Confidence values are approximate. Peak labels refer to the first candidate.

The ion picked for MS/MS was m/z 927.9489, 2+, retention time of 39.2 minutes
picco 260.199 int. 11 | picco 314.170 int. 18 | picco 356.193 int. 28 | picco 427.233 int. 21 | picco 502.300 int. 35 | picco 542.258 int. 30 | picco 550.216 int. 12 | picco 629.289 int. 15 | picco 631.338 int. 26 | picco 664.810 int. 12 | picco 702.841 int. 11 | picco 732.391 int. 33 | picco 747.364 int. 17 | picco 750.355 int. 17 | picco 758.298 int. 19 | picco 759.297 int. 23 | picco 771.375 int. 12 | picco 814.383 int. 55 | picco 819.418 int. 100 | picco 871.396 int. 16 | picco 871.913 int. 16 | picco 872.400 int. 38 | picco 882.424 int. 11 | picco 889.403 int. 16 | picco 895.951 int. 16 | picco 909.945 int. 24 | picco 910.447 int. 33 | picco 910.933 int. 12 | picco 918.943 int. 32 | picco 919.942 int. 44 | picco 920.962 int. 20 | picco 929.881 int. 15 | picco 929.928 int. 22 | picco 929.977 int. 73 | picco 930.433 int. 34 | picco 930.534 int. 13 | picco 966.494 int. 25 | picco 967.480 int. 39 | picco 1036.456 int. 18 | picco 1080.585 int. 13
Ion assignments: 260.199 = y(2), 502.300 = y(4), 631.338 = y(5), 732.391 = y(6), 819.418 = y(7), 966.494 = y(8), 750.355 = y(13)++, 814.383 = y(14)++, 871.396 = y(15)++, 356.193 = b(3), 427.233 = b(4), 542.258 = b(5), 629.289 = b(6), 889.403 = b(8), 759.297 = b(7)-NH3, 895.951 = precursor-CH4SO++, 918.943 = precursor-H2O++
Proposed peptides:
- LNQADSM[Oxidation]IFSTENQLK, very strong, 99%
PTMs: oxidation on M7
Formula: C78H127N21O29S
Mass error: +0.2 ppm
Share of listed intensity explained: 49%
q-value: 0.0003
From protein: Chaperone protein DnaK (dnaK, A0A076IPJ1)
Residues: 530-545
Protein's organism: Phocaeicola dorei
Neutral mass: 1853.883 Da

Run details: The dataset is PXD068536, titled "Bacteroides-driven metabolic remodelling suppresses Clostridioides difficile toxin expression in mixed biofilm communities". The specimen is from Phocaeicola dorei CL02T00C15. Experimental condition: strain: CL02T00C15; medium: SAB+ broth. The proteins underwent trypsin digestion. Spectrometer: timsTOF Pro.